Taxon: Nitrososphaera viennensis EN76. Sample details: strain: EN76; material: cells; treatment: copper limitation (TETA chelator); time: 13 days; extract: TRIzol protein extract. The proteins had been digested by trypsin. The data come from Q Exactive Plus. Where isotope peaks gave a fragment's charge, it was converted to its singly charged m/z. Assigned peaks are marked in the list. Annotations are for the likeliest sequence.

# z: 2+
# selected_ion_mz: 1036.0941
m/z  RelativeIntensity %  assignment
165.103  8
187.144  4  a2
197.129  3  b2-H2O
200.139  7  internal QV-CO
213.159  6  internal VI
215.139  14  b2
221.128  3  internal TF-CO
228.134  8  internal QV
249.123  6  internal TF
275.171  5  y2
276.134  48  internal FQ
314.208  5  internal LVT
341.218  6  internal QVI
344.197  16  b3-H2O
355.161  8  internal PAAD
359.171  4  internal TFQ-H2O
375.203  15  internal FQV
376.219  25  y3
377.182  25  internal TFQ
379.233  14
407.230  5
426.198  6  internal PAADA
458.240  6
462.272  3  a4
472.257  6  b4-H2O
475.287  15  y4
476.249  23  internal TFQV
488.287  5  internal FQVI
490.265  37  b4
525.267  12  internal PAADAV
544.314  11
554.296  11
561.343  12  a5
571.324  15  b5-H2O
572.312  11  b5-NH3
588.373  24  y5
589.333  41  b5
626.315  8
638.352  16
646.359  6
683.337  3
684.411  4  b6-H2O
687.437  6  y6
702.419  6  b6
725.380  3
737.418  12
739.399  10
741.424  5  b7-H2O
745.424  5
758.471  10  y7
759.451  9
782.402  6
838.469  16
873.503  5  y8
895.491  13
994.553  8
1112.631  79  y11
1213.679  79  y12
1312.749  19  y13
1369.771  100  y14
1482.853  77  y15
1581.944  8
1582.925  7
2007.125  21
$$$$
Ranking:
- LTFQVIGVTPAADAVLVTQK 0.99
Chemical formula: C95H159N23O28
Intensity explained: 80%
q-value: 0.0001
Protein match: AAA family ATPase, CDC48 subfamily protein (cdc48-6, A0A060HU21)
Residues: 137-156
Organism: Nitrososphaera viennensis
Neutral mass: 2070.174 Da